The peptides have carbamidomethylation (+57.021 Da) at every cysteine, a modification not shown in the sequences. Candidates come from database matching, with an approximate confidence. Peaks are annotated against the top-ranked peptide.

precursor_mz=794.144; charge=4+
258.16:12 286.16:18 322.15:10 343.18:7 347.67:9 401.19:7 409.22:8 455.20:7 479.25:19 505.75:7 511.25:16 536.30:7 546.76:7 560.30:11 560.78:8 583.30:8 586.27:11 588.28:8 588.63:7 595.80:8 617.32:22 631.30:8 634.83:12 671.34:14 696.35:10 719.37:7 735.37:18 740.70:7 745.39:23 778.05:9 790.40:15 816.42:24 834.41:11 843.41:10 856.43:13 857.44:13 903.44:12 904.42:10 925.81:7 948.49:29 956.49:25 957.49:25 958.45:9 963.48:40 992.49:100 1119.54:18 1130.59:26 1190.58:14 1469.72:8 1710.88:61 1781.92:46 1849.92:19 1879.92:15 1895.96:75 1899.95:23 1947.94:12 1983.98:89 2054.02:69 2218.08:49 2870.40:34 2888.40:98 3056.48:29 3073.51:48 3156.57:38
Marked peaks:
| m/z | ion |
|---|---|
| 992.49 | y19++ |
| 2888.40 | y27 |
| 1983.98 | y19 |
| 2218.08 | y21 |
| 963.48 | y27+++ |
| 2870.40 | y27-H2O |
| 3056.48 | y28-H2O |
| 1130.59 | y11 |
| 956.49 | b8 |
| 816.42 | y8 |
| 745.39 | y7 |
| 617.32 | y6 |
| 1119.54 | b9 |
| 286.16 | b2 |
| 735.37 | y14++ |
| 1879.92 | y18-NH3 |
| 1190.58 | b10 |
| 856.43 | y16++ |
| 258.16 | a2 |
| 903.44 | y9 |
| 586.27 | b5 |
| 560.30 | y5 |
| 696.35 | b12++ |
| 843.41 | b7 |
| 1469.72 | y14 |
| 595.80 | b10++ |
Assignment: VWDANKELYASNALQ(deam)TTHNLSAQGNLGEK
Conf.: moderate, 70%
Not ruled out: VWDANKELYASN(deam)ALQTTHNLSAQGNLGEK (very low, 20%)
The site of the modification is ambiguous.

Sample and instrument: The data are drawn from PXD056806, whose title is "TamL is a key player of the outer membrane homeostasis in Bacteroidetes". The sample analysed here came from Flavobacterium johnsoniae. The study asks what the TamA-like lipoprotein TamL does in the Bacteroidota Flavobacterium johnsoniae, using an IPTG-controlled TamL depletion strain. Cells were grown with IPTG (TamL expressed) or without it (TamL depleted), and outer membrane fractions and outer membrane vesicles were compared by label-free proteomics, with lipidomics and pull-downs as further analyses. Sample details: medium: CYE medium. Proteins were digested with trypsin. Spectra were acquired on timsTOF Pro.